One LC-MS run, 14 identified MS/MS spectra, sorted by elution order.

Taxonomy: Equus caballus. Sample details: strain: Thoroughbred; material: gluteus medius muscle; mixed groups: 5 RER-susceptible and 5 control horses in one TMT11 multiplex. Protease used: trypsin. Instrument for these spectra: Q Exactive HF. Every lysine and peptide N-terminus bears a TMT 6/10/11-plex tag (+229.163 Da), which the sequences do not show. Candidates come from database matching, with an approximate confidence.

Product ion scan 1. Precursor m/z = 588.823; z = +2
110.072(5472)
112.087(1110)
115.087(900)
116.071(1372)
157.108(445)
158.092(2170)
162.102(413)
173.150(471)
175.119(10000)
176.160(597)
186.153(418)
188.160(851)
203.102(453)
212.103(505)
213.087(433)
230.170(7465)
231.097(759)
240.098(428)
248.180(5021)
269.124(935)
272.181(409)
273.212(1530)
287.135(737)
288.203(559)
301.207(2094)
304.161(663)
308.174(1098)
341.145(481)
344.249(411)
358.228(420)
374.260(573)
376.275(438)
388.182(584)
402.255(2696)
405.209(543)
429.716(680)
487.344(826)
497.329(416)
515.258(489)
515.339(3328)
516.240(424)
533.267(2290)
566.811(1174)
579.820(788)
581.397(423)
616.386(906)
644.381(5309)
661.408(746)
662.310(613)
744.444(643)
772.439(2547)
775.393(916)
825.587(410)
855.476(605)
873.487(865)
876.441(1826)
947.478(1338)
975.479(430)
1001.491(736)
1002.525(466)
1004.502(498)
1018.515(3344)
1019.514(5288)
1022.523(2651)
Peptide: ATLEQTER
Match confidence: high, 99%
Fragment ions: {"y1": 175.119, "y2": 304.161, "y3": 405.209, "y4": 533.267, "y5": 662.310, "y6": 775.393, "y7": 876.441, "b1": 301.207, "b2": 402.255, "b3": 515.339, "b4": 644.381, "b5": 772.439, "b6": 873.487, "b7": 1002.525, "y1-H2O": 157.108, "y1-NH3": 158.092, "y2-NH3": 287.135, "y3-NH3": 388.182, "y4-H2O": 515.258, "y4-NH3": 516.240, "y7-H2O^2+": 429.716, "b3-H2O": 497.329, "b6-H2O": 855.476, "a1": 273.212, "a2": 374.260, "a3": 487.344, "a4": 616.386, "a5": 744.444, "p-H2O^2+": 579.820, "internal TE-CO": 203.102, "internal TE-H2O": 213.087, "internal TE": 231.097, "Imm-R-NH3": 112.087, "intact tag": 230.170}

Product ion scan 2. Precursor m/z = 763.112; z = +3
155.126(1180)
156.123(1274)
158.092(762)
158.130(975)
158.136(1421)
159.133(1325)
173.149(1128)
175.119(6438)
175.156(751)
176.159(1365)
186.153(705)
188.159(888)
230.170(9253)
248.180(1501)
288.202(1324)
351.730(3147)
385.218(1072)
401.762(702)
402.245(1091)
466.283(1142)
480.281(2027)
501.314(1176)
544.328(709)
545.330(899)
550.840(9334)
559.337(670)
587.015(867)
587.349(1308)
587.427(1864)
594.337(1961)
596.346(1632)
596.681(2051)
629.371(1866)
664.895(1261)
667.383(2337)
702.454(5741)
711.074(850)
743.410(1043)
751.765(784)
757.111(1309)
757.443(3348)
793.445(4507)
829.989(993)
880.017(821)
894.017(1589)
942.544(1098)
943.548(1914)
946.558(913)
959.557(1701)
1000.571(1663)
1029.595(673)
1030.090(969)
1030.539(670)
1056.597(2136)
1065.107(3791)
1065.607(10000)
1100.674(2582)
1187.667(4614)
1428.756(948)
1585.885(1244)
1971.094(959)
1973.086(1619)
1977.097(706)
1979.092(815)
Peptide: KDGAEIDKNQVNIR
Match confidence: high, 99%
Fragment ions: {"y1": 175.119, "y2": 288.202, "y3": 402.245, "y4": 501.314, "y5": 629.371, "y6": 743.410, "y7": 1100.674, "y7^2+": 550.840, "y9^2+": 664.895, "y12": 1585.885, "y12^2+": 793.445, "b1": 587.427, "b2": 702.454, "b2^2+": 351.730, "b5": 959.557, "b5^2+": 480.281, "b7": 1187.667, "b7^2+": 594.337, "b9^2+": 829.989, "b10^2+": 894.017, "b11^2+": 943.548, "b12^2+": 1000.571, "y1-NH3": 158.092, "y3-NH3": 385.218, "p-H2O^3+": 757.111, "p-NH3^3+": 757.443, "intact tag": 230.170}

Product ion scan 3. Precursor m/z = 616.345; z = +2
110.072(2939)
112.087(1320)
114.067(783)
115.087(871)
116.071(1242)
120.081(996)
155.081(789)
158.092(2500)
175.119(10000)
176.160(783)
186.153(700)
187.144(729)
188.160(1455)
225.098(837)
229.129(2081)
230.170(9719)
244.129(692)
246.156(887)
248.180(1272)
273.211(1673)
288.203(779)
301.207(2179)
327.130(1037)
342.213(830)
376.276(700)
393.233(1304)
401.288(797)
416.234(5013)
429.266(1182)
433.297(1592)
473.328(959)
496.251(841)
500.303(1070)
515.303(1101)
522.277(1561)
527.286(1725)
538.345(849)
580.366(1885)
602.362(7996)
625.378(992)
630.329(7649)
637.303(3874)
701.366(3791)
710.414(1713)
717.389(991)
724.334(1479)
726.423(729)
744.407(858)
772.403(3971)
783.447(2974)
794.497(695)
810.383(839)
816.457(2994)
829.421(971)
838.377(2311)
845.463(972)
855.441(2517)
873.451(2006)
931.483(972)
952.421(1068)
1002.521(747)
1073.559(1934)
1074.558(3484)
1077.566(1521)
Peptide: ADVDAATLAR
Match confidence: high, 99%
Fragment ions: {"y1": 175.119, "y2": 246.156, "y6": 602.362, "y7": 717.389, "y8": 816.457, "y9": 931.483, "b1": 301.207, "b2": 416.234, "b3": 515.303, "b4": 630.329, "b5": 701.366, "b6": 772.403, "b7": 873.451, "y1-NH3": 158.092, "y2-NH3": 229.129, "y3-NH3": 342.213, "b7-H2O": 855.441, "a1": 273.211, "a6": 744.407, "internal AAT": 244.129, "Imm-R-NH3": 112.087, "intact tag": 230.170}

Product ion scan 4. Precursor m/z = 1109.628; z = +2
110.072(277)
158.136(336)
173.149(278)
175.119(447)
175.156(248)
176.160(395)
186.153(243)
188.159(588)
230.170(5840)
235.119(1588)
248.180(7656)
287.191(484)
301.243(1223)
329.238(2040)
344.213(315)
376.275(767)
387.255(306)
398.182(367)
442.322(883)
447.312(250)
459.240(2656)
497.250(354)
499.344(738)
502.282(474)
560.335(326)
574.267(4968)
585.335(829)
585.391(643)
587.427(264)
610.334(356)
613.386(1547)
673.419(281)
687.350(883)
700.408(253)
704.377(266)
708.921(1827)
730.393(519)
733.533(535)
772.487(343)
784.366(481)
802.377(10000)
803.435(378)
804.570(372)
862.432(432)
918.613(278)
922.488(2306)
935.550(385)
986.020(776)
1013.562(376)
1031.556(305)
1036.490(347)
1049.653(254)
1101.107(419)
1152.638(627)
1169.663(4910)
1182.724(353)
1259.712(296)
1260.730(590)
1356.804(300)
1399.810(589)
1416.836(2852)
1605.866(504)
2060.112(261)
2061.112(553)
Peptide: VLGNPSNEEMNAKK
Match confidence: fairly high, 90%
Fragment ions: {"y1": 376.275, "y2": 733.533, "y3": 804.570, "y4": 918.613, "y5": 1049.653, "y10": 1605.866, "y10^2+": 803.435, "b1": 329.238, "b2": 442.322, "b3": 499.344, "b4": 613.386, "a1": 301.243, "a4": 585.391, "p-NH3^2+": 1101.107, "intact tag": 230.170}

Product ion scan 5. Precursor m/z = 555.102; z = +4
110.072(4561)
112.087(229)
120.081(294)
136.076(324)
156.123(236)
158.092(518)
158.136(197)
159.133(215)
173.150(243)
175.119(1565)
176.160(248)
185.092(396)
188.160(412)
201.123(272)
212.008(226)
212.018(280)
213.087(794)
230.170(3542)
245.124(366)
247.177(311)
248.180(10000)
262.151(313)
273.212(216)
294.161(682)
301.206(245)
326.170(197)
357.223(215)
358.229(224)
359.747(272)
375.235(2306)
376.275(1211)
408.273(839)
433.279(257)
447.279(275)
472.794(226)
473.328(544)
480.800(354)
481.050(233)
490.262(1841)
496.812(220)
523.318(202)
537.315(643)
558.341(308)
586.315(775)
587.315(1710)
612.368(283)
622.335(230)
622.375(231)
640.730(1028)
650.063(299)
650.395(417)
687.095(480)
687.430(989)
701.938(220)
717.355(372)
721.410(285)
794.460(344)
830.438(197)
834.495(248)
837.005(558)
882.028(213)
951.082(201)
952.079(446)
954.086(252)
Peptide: LKDEEVAQLKK
Match confidence: fairly high, 90%
Fragment ions: {"y1": 376.275, "y8^2+": 701.938, "b3^2+": 408.273, "b4^2+": 472.794, "b5^2+": 537.315, "intact tag": 230.170}

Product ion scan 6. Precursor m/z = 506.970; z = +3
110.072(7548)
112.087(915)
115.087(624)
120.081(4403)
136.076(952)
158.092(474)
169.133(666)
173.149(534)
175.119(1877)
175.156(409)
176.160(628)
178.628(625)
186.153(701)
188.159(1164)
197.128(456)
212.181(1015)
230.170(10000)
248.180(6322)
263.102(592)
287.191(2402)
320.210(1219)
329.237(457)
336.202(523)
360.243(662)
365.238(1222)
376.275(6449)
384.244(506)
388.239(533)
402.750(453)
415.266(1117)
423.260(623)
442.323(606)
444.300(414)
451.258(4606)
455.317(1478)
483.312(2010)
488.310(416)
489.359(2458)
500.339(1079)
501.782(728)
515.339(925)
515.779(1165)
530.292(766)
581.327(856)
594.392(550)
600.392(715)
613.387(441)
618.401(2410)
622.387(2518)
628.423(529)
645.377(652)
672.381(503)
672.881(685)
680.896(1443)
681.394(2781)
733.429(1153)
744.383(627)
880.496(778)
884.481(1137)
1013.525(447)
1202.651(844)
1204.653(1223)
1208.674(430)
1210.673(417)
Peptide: GPVRFDEIK
Match confidence: high, 99%
Fragment ions: {"y1": 376.275, "y2": 489.359, "y3": 618.401, "y4": 733.429, "y5": 880.496, "b1": 287.191, "b2": 384.244, "b3": 483.312, "b4^2+": 320.210, "b6^2+": 451.258, "b7^2+": 515.779, "y3-H2O": 600.392, "b4-NH3": 622.387, "b6-NH3": 884.481, "b7-NH3": 1013.525, "a3": 455.317, "Imm-R-NH3": 112.087, "Imm-F": 120.081, "intact tag": 230.170}

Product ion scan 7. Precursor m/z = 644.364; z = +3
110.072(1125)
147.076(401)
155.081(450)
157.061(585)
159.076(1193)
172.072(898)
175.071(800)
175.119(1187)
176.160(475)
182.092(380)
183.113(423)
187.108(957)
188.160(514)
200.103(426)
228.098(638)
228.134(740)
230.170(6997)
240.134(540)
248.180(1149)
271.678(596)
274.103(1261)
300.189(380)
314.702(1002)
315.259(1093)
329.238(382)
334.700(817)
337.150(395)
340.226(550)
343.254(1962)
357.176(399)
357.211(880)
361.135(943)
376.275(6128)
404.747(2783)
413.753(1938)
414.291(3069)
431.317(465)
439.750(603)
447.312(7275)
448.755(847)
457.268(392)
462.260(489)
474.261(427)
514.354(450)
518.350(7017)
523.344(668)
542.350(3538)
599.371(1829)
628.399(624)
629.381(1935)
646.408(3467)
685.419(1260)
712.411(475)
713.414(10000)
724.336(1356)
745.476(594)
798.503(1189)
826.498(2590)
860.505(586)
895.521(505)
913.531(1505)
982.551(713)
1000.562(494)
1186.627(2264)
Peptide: IAQGNLSSADVQAAK
Match confidence: high, 99%
Fragment ions: {"y1": 376.275, "y2": 447.312, "y3": 518.350, "y4": 646.408, "y5": 745.476, "y6": 860.505, "b1": 343.254, "b2": 414.291, "b3": 542.350, "b4": 599.371, "b5": 713.414, "b6": 826.498, "b7": 913.531, "b8": 1000.562, "b10": 1186.627, "y4-H2O": 628.399, "y4-NH3": 629.381, "y7-H2O^2+": 457.268, "b7-H2O": 895.521, "b8-H2O": 982.551, "a1": 315.259, "a3": 514.354, "a5": 685.419, "a6": 798.503, "internal SS-CO": 147.076, "internal SS-H2O": 157.061, "internal SA": 159.076, "internal GN": 172.072, "internal SS": 175.071, "internal AQ": 200.103, "internal NL": 228.134, "internal SAD": 274.103, "internal SSAD": 361.135, "intact tag": 230.170}

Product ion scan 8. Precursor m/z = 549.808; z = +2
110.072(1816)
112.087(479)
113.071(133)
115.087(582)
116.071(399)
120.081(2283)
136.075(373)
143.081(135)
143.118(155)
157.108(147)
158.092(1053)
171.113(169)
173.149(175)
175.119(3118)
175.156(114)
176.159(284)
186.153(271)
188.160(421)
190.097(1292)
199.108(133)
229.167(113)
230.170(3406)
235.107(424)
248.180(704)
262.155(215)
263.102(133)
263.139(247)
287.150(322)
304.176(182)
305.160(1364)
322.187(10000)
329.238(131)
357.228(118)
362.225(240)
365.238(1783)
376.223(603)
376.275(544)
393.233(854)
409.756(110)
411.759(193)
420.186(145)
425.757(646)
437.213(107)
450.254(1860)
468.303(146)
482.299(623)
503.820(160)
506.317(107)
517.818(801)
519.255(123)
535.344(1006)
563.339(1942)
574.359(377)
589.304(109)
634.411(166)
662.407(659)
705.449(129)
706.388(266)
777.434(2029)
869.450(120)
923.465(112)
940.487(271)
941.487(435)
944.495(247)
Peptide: YGIVDFR
Match confidence: high, 99%
Fragment ions: {"y1": 175.119, "y2": 322.187, "y3": 437.213, "y6": 706.388, "b1": 393.233, "b2": 450.254, "b3": 563.339, "b4": 662.407, "b5": 777.434, "y1-H2O": 157.108, "y1-NH3": 158.092, "y2-H2O": 304.176, "y2-NH3": 305.160, "y3-NH3": 420.186, "y4-NH3": 519.255, "a1": 365.238, "a3": 535.344, "a4": 634.411, "internal GI-CO": 143.118, "internal GI": 171.113, "internal DF-CO": 235.107, "internal DF": 263.102, "Imm-R-NH3": 112.087, "Imm-F": 120.081, "Imm-Y": 136.075, "intact tag": 230.170}

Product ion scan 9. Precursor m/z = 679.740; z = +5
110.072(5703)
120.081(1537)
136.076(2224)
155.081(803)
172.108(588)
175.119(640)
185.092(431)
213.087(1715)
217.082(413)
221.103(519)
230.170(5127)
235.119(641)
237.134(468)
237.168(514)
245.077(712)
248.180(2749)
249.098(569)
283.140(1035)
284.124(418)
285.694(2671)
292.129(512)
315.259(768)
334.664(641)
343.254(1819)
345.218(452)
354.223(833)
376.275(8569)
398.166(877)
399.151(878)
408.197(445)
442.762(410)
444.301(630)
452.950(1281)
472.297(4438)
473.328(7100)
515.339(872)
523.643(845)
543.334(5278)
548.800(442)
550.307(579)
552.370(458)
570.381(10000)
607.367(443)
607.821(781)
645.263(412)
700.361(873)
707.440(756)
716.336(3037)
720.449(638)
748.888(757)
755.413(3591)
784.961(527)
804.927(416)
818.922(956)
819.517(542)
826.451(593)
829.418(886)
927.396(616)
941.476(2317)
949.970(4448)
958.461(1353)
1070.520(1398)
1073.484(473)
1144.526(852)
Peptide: LEAPDADELPRAEFDPGQDTYQHPPK
Match confidence: high, 99%
Fragment ions: {"y1": 376.275, "y2": 473.328, "y2^2+": 237.168, "y3": 570.381, "y3^2+": 285.694, "y4": 707.440, "y4^2+": 354.223, "y7^2+": 550.307, "y8^2+": 607.821, "y10^2+": 700.361, "y11^2+": 748.888, "b1": 343.254, "b2": 472.297, "b3": 543.334, "b5": 755.413, "b6": 826.451, "b7": 941.476, "b8": 1070.520, "b13^2+": 818.922, "b15^2+": 949.970, "y3-H2O": 552.370, "a1": 315.259, "a2": 444.301, "a3": 515.339, "internal PG": 155.081, "internal PD-CO": 185.092, "internal PD": 213.087, "internal DT": 217.082, "internal HP": 235.119, "internal DE": 245.077, "internal PGQ": 283.140, "internal APD": 284.124, "internal YQ": 292.129, "internal DPGQ": 398.166, "internal PDAD": 399.151, "internal PRAEFD": 716.336, "Imm-H": 110.072, "Imm-F": 120.081, "Imm-Y": 136.076, "intact tag": 230.170}

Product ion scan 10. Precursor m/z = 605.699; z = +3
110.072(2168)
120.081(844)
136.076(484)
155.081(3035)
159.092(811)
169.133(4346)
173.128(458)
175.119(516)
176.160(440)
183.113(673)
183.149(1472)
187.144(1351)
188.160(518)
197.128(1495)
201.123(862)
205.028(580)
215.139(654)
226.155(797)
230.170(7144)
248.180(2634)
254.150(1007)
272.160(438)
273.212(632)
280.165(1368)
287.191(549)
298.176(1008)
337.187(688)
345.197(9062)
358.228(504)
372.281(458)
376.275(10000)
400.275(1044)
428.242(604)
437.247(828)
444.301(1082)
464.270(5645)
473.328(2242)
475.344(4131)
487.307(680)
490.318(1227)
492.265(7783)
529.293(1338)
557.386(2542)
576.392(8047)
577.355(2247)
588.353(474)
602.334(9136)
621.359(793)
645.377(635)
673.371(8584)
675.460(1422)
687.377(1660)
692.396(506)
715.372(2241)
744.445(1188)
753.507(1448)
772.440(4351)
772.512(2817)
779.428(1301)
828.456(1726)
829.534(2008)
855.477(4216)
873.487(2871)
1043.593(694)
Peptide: GLSDAVTIGPVTVK
Match confidence: high, 99%
Fragment ions: {"y1": 376.275, "y2": 475.344, "y3": 576.392, "y4": 675.460, "y5": 772.512, "y6": 829.534, "b1": 287.191, "b2": 400.275, "b3": 487.307, "b4": 602.334, "b5": 673.371, "b6": 772.440, "b7": 873.487, "b9": 1043.593, "b7-H2O": 855.477, "a2": 372.281, "a5": 645.377, "a6": 744.445, "internal GP": 155.081, "internal PV-CO": 169.133, "internal LS-CO": 173.128, "internal LS-H2O": 183.113, "internal TI-CO": 187.144, "internal PV": 197.128, "internal LS": 201.123, "internal TI": 215.139, "internal GPV": 254.150, "internal AVT": 272.160, "internal PVT-H2O": 280.165, "internal PVT": 298.176, "intact tag": 230.170}

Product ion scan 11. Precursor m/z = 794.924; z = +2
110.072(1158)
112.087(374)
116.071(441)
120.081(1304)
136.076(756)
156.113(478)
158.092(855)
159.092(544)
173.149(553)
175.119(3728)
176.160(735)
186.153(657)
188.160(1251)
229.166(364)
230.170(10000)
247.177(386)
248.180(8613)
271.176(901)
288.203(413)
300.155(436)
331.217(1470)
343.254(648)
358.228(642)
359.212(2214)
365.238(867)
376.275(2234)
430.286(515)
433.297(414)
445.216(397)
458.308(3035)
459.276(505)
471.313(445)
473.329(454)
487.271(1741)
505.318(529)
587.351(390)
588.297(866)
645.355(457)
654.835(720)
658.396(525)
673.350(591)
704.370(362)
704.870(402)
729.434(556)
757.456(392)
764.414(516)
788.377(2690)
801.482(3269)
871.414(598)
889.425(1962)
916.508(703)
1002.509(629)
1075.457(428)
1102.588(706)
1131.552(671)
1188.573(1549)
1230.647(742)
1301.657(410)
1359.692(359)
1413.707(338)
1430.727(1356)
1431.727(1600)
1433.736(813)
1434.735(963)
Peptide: EQWDTIEGLIR
Match confidence: high, 99%
Fragment ions: {"y1": 175.119, "y2": 288.203, "y4": 458.308, "y5": 587.351, "y7": 801.482, "y8": 916.508, "y9": 1102.588, "y10": 1230.647, "b1": 359.212, "b2": 487.271, "b3": 673.350, "b4": 788.377, "b5": 889.425, "b6": 1002.509, "b7": 1131.552, "b8": 1188.573, "b9": 1301.657, "y1-NH3": 158.092, "y2-NH3": 271.176, "b5-H2O": 871.414, "a1": 331.217, "a2": 459.276, "a3": 645.355, "internal IEG": 300.155, "Imm-R-NH3": 112.087, "Imm-W": 159.092, "intact tag": 230.170}

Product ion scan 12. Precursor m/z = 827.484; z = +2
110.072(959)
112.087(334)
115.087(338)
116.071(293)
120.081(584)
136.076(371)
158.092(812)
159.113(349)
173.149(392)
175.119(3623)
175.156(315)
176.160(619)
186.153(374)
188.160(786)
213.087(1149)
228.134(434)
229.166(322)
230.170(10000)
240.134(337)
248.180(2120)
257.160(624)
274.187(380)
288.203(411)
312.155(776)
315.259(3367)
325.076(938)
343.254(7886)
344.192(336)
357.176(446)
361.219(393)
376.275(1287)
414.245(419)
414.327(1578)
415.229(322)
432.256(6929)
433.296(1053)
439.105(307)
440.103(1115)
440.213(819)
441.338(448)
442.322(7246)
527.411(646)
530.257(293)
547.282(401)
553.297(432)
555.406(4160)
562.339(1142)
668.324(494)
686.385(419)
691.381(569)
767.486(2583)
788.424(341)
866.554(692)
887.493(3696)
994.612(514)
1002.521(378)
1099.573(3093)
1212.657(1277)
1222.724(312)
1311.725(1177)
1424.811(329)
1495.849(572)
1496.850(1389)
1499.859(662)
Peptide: LVLPDVQLDASVR
Match confidence: high, 99%
Fragment ions: {"y1": 175.119, "y2": 274.187, "y3": 361.219, "y4": 432.256, "y5": 547.282, "y7": 788.424, "y8": 887.493, "y9": 1002.521, "y10": 1099.573, "y11": 1212.657, "y12": 1311.725, "b1": 343.254, "b2": 442.322, "b3": 555.406, "b5": 767.486, "b6": 866.554, "b7": 994.612, "b9": 1222.724, "y1-NH3": 158.092, "y2-NH3": 257.160, "y3-NH3": 344.192, "y4-H2O": 414.245, "y4-NH3": 415.229, "y5-NH3": 530.257, "a1": 315.259, "a2": 414.327, "a3": 527.411, "internal PD": 213.087, "internal VQ": 228.134, "internal PDV": 312.155, "internal QLD": 357.176, "internal PDVQ": 440.213, "internal PDVQL": 553.297, "internal PDVQLD": 668.324, "Imm-R-NH3": 112.087, "intact tag": 230.170}

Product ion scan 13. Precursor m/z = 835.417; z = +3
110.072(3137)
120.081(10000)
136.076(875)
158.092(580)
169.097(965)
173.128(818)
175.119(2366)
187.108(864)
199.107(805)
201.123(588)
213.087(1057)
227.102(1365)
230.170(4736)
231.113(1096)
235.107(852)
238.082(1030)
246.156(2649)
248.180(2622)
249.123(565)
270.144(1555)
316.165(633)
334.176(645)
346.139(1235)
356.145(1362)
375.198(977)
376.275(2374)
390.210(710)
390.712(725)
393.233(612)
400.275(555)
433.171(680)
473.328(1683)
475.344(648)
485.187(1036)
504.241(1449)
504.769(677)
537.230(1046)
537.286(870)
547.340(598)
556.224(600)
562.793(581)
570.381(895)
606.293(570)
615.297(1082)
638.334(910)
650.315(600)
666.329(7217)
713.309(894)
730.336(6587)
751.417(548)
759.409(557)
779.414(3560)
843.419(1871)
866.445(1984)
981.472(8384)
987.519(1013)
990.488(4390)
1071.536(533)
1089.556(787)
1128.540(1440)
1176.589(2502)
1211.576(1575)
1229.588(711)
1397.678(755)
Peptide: YGSEISDFTVSVFIPEEEAR
Match confidence: high, 99%
Fragment ions: {"y1": 175.119, "y2": 246.156, "y3": 375.198, "y4": 504.241, "y6": 730.336, "y7": 843.419, "y8": 990.488, "y9": 1089.556, "y10": 1176.589, "y11^2+": 638.334, "b1": 393.233, "b3": 537.286, "b4": 666.329, "b5": 779.414, "b6": 866.445, "b7": 981.472, "b8": 1128.540, "b9": 1229.588, "y1-NH3": 158.092, "y6-NH3": 713.309, "y9-H2O": 1071.536, "b9-H2O": 1211.576, "b11-H2O": 1397.678, "a5": 751.417, "internal VS-H2O": 169.097, "internal IS-CO": 173.128, "internal VS": 187.108, "internal PE-CO": 199.107, "internal IS": 201.123, "internal PE": 227.102, "internal FT-H2O": 231.113, "internal FT": 249.123, "internal SVF-H2O": 316.165, "internal SVF": 334.176, "internal PEE": 356.145, "internal PEEE": 485.187, "internal PEEEA": 556.224, "Imm-F": 120.081, "Imm-Y": 136.076, "intact tag": 230.170}

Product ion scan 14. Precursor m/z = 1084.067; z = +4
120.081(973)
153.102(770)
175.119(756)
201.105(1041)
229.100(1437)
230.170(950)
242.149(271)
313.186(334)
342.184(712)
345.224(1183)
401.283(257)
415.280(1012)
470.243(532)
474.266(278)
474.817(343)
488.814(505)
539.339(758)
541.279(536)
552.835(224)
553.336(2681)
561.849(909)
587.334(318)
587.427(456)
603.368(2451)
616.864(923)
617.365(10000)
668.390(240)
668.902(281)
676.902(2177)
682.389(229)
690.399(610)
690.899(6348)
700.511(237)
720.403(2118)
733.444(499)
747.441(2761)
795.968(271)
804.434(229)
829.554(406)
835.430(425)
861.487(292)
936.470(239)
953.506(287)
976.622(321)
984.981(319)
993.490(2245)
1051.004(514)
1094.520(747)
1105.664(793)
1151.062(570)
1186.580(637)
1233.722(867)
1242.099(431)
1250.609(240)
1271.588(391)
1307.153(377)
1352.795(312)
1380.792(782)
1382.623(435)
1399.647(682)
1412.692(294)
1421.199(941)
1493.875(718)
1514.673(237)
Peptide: KIEFEQFLPMLQAISNNKDQGSYEDFVEGLR
Match confidence: high, 99%
Fragment ions: {"y1": 175.119, "y3": 345.224, "y4": 474.266, "y6": 720.403, "y7": 835.430, "y11": 1271.588, "y12": 1399.647, "y13": 1514.673, "y14^2+": 936.470, "y15^2+": 993.490, "b1": 587.427, "b2": 700.511, "b3": 829.554, "b3^2+": 415.280, "b4": 976.622, "b4^2+": 488.814, "b5": 1105.664, "b5^2+": 553.336, "b6": 1233.722, "b6^2+": 617.365, "b7": 1380.792, "b7^2+": 690.899, "b8": 1493.875, "b8^2+": 747.441, "b9^2+": 795.968, "b10^2+": 861.487, "y12-NH3": 1382.623, "y15-NH3^2+": 984.981, "b7-NH3^2+": 682.389, "a7": 1352.795, "internal PM-CO": 201.105, "internal PM": 229.100, "internal LQ": 242.149, "internal LQA": 313.186, "internal LPM": 342.184, "internal PMLQ": 470.243, "internal PMLQA": 541.279, "internal NKD": 587.334, "Imm-F": 120.081, "intact tag": 230.170}